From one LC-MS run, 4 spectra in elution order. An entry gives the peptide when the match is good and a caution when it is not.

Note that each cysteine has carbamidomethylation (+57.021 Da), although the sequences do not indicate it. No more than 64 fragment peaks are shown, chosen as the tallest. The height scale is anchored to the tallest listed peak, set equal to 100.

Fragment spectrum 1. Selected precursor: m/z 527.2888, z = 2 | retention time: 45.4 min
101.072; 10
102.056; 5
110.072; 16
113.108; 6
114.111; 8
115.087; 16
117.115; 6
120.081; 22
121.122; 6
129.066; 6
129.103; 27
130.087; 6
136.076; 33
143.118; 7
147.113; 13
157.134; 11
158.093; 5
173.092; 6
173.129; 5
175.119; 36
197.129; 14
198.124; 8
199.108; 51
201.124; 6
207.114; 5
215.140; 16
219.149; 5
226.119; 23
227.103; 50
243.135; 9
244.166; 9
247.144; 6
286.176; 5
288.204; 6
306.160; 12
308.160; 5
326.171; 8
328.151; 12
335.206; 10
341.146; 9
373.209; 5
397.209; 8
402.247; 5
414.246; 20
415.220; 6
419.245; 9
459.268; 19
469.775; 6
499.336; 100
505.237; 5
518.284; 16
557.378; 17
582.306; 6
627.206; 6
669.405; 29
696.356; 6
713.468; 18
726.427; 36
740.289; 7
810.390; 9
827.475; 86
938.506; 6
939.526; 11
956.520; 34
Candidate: PETGPLGGGIR, secure
Calculated monoisotopic mass: 1052.5615 Da
Matched peaks:
827.48: y9
199.11: a2
227.10: b2
175.12: y1
726.43: y8
956.52: y10
669.41: y7
459.27: y5
518.28: precursor-H2O(2+)
328.15: b3
335.21: y7(2+)
938.51: y10-H2O
288.20: y2
102.06: imm. E
158.09: y1-NH3
402.25: y4

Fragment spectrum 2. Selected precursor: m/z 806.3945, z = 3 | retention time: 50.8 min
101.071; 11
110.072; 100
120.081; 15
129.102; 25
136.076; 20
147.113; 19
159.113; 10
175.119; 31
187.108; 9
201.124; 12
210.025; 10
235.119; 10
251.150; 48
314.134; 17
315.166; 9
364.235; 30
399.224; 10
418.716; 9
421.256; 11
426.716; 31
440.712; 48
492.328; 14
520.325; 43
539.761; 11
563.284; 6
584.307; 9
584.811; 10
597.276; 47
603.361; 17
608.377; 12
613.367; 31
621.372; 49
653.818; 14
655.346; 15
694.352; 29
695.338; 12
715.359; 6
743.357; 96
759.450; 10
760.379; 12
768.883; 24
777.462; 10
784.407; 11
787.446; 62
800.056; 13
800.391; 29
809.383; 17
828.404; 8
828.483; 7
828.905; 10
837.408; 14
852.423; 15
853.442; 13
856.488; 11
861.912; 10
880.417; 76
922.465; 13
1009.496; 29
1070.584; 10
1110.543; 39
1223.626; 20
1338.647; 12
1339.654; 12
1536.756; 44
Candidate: RFQSSHHPTDITSLDQYVER as its M+1 isotope, probable
Calculated monoisotopic mass: 2415.1567 Da
Matched peaks:
110.07: imm. H
743.36: b6
880.42: b7
440.71: b7(2+)
597.28: b10(2+)
1536.76: y13
1110.54: y9
175.12: y1
1009.50: y8
800.39: precursor-NH3(3+)
694.35: y5
768.88: y13(2+)
136.08: imm. Y
1223.63: y10
809.38: y6
314.13: int(PTD)
852.42: a7
120.08: imm. F
837.41: y14(2+)
653.82: b11(2+)
800.06: precursor-H2O(3+)
922.47: y7
1339.65: y11 iso1
201.12: int(SL)
695.34: b12-H2O(2+)
1338.65: y11
101.07: imm. Q
539.76: b9(2+)
235.12: int(HP)
861.91: b15(2+)
828.91: y14-NH3(2+)
828.40: y14-H2O(2+)
715.36: a6

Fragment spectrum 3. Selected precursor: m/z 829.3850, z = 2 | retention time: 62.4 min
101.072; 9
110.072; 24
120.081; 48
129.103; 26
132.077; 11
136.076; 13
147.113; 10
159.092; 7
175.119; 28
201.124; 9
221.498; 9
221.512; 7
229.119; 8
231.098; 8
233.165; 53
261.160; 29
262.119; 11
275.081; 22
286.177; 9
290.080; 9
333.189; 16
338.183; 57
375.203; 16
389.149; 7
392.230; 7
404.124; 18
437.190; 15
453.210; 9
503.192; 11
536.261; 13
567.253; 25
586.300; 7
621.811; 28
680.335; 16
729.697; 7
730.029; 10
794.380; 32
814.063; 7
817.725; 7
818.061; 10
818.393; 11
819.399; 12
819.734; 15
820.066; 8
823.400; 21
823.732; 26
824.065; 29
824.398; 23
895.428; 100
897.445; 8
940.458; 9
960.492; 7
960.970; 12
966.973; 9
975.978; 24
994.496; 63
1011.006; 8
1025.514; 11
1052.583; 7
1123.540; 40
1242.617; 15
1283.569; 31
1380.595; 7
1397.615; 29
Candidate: LFNCEVTNLNDYR, secure
Calculated monoisotopic mass: 1656.7566 Da
Matched peaks:
895.43: y7
994.50: y8
338.18: y2
233.17: a2
120.08: imm. F
1123.54: y9
794.38: y6
1283.57: y10
1397.62: y11
261.16: b2
175.12: y1
567.25: y4
275.08: int(NC)
404.12: int(NCE)
680.34: y5
375.20: b3
136.08: imm. Y
503.19: int(NCEV)
262.12: int(FN)
201.12: int(VT)
290.08: int(CE)
453.21: y3
229.12: int(EV)
389.15: int(CEV)
1380.60: y11-NH3

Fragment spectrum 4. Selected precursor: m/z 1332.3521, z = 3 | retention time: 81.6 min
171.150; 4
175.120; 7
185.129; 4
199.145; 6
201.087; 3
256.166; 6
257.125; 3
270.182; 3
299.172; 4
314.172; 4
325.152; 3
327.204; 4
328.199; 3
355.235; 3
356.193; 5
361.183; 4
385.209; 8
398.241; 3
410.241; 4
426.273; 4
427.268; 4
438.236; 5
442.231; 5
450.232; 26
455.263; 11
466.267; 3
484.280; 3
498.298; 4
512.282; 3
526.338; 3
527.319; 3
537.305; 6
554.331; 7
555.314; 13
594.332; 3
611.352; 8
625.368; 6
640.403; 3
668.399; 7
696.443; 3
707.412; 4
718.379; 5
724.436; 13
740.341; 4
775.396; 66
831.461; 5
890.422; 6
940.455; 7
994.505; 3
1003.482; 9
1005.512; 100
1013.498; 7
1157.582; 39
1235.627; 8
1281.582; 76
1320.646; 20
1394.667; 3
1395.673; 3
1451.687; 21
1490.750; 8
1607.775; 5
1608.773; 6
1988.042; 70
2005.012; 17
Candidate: [Acetyl]-DPAPATTFAHLDATTVLSRAIAELGIYPAVDPLDSTSR, uncertain
Matched peaks:
1988.04: y19
775.40: y7
1157.58: y11
450.23: y4
1451.69: b14
1320.65: y12
385.21: int(AIAE)
1490.75: y14
175.12: y1
256.17: int(AIA)
890.42: y8
438.24: int(PAPAT)
314.17: int(IAE)

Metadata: Material from Homo sapiens was analysed. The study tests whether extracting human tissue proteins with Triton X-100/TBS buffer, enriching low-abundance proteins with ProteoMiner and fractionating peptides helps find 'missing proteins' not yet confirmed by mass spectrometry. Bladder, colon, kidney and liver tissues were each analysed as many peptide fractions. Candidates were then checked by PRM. Conditions of this sample: material: kidney tissue; method: LC-MS/MS, Q Exactive HF. Spectra were acquired by HCD fragmentation.